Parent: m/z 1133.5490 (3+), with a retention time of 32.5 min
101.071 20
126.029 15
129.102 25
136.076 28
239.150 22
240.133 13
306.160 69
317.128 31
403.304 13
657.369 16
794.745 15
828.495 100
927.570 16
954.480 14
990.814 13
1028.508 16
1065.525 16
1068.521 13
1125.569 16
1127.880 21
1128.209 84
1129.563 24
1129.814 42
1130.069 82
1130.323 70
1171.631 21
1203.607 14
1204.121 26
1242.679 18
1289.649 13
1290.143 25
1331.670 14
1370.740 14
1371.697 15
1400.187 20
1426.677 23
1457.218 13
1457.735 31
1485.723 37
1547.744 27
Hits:
#1 GMQLGNGYGDLKNKTFRIAHMGELTMNDMR (confidence 0.60)
Peak assignments: 306.16 = y2; 317.13 = b3; 136.08 = immonium Y; 1290.14 = y22 2+ isotope; 1127.88 = precursor-NH3 3+; 101.07 = immonium Q; 1203.61 = y20 2+; 1289.65 = y22 2+

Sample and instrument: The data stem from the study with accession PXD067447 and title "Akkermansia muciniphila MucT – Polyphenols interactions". The sample is from Akkermansia muciniphila ATCC BAA-835. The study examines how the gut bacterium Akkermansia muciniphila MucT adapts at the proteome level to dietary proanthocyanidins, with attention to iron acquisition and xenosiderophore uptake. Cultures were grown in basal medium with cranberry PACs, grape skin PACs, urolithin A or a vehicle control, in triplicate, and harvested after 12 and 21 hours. Recorded for this sample: strain: MucT (ATCC BAA-835); material: cells; medium: basal medium; treatment: vehicle control; time: 21 h. Proteolysis: trypsin. The spectra come from Orbitrap Exploris 480, and fragmentation was by HCD.